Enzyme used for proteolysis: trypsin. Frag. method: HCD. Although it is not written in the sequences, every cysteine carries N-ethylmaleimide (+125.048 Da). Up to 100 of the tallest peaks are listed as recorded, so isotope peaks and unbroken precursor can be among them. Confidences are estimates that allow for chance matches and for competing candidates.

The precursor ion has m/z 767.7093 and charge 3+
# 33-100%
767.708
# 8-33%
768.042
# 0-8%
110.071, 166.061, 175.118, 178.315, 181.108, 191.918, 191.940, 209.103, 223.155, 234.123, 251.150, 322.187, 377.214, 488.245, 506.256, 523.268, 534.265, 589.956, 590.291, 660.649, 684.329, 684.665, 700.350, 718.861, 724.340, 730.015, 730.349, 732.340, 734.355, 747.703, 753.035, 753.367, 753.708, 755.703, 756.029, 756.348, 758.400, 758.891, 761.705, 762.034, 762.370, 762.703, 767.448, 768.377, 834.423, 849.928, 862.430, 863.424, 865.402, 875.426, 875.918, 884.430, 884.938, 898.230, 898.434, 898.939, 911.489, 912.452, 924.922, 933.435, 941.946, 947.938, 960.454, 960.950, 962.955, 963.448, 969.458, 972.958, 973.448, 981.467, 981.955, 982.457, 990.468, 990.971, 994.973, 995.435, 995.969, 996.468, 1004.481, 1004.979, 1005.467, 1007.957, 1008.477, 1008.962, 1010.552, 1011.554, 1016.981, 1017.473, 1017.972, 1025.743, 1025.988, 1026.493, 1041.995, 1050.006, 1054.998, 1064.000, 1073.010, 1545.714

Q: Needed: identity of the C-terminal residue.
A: Arginine, symbol R.

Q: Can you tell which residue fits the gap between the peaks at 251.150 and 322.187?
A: Gap: 71.037 | Match: alanine (A) | Residue mass: 71.037

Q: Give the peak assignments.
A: y1 (175.118) | y3 (377.214) | y4 (506.256) | y7 (865.402) | y11++ (734.355) | y14++ (884.430) | y15++ (941.946) | y16++ (990.468) | y16+++ (660.649) | y17++ (1025.988) | y17+++ (684.329) | y18+++ (730.015) | b2 (251.150) | b3 (322.187) | b5 (534.265) | b8 (834.423) | b12++ (718.861) | b15++ (898.434) | b16++ (962.955) | b18++ (1064.000) | y4-H2O (488.245) | y8-NH3 (1004.481) | y14-H2O++ (875.426) | y14-NH3++ (875.918) | y15-NH3++ (933.435) | y16-H2O++ (981.467) | y16-NH3++ (981.955) | y17-H2O++ (1016.981) | y17-NH3++ (1017.473) | b18-H2O++ (1054.998) | a2 (223.155) | precursor-H2O+++ (761.705) | precursor-NH3+++ (762.034) | precursor+++ (767.708) | int(HA-CO) (181.108) | int(HA) (209.103) | imm. H (110.071) | y17+++ iso1 (684.665) | y18+++ iso1 (730.349) | precursor-NH3+++ iso1 (762.370) | precursor-NH3+++ iso2 (762.703) | precursor+++ iso1 (768.042) | precursor+++ iso2 (768.377) | y14++ iso1 (884.938) | b15++ iso1 (898.939) | b16++ iso1 (963.448) | y16-NH3++ iso1 (982.457) | y16++ iso1 (990.971) | y17-NH3++ iso1 (1017.972) | y17++ iso1 (1026.493)

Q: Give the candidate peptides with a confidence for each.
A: IHAPDSGRPWYRPFDETTR [99%]